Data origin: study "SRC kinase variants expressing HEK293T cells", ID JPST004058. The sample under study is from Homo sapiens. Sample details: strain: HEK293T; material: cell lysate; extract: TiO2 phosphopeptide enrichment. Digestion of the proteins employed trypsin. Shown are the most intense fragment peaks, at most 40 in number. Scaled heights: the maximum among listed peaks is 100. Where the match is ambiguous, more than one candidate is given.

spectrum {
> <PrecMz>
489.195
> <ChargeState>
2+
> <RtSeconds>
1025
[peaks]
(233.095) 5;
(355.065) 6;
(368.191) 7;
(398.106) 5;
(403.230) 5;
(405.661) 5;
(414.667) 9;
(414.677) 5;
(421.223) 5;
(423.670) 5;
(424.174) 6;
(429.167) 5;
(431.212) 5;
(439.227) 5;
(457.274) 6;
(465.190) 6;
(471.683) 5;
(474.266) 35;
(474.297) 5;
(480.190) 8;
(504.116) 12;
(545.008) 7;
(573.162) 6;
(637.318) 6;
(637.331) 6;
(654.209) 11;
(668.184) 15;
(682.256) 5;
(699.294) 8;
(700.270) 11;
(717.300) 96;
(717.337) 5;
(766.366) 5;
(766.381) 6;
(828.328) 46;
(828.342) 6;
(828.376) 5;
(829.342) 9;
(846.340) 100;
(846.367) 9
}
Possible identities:
1. MEY[Phospho]AEVR - 99%
Modifications: phosphorylation on Y3
Chemical formula: C38H61N10O16PS
Calculated mass: 976.3725 Da
Matched intensity: 67%
Bonds covered: 4 of 6
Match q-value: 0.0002
Protein: Geranylgeranyl transferase type-2 subunit alpha (RABGGTA, Q92696)
Protein positions: 438-444
Protein's organism: Homo sapiens
Precursor neutral mass: 976.375 Da
Order not shown by the fragments: E5-R7
Peak labels:
y3 403.23
y4 474.27
y5 717.30
y6 846.34
y6^2 423.67
b3 504.12
y5-18 699.29
y5-17 700.27
y6-18 828.33
y6-18^2 414.67
a2 233.10
prec-18^2 480.19
internal-EY[Phospho]AE 573.16